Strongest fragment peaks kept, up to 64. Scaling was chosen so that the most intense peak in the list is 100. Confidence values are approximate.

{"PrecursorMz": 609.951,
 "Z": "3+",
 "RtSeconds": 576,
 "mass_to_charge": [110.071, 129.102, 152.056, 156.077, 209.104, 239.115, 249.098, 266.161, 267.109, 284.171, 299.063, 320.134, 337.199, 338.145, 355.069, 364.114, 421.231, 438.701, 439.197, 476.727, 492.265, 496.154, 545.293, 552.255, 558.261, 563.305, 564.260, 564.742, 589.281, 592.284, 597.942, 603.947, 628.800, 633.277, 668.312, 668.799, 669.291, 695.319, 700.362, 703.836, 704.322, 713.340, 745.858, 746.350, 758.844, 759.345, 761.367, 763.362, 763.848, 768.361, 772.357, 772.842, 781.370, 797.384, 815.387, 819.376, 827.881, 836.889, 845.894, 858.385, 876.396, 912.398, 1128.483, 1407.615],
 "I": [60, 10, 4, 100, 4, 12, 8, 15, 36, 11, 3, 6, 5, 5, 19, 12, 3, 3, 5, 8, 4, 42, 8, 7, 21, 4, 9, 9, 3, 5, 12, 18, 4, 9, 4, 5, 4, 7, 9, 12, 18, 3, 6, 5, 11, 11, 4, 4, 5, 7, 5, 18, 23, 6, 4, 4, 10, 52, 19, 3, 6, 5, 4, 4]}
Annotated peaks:
156.08 y1
110.07 immonium H
836.89 b15 2+
267.11 b2
781.37 y14 2+
845.89 y15 2+
704.32 b13 2+
772.84 b14 2+
603.95 prec-H2O 3+
266.16 y2-H2O
239.12 a2
284.17 y2
827.88 b15-H2O 2+
700.36 y6
633.28 b6
564.74 b10 2+
249.10 b2-H2O
476.73 y8 2+
695.32 y12 2+
320.13 b3-H2O
876.40 b8
797.38 y7-H2O
745.86 y13 2+
772.36 y14-H2O 2+
763.85 b14-H2O 2+
337.20 int. AHK
338.15 b3
668.80 b12 2+
439.20 b4
761.37 b7
563.31 y5
1407.62 b13
1128.48 b10
815.39 y7
209.10 int. HA
492.27 y4
438.70 b8 2+
858.39 b8-H2O
421.23 y3
589.28 y10-H2O 2+
Call: HEATGHKDHDHAAHKH, 0.99
Monoisotopic mass: 1826.8309 Da
Bonds covered: 14 of 15
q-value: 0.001
Order not fixed by the main ion series: G5-H6

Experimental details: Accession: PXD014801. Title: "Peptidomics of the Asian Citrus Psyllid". Sample species: Diaphorina citri. The study develops methods to extract endogenous peptides from the Asian citrus psyllid, the insect vector of the bacteria causing Huanglongbing, and describes its native peptidome with a focus on candidate neuropeptides. Phenol, chloroform/methanol and TCA/acetone extraction methods were compared. The peptides were measured without protease digestion. Spectra from Orbitrap Fusion Lumos.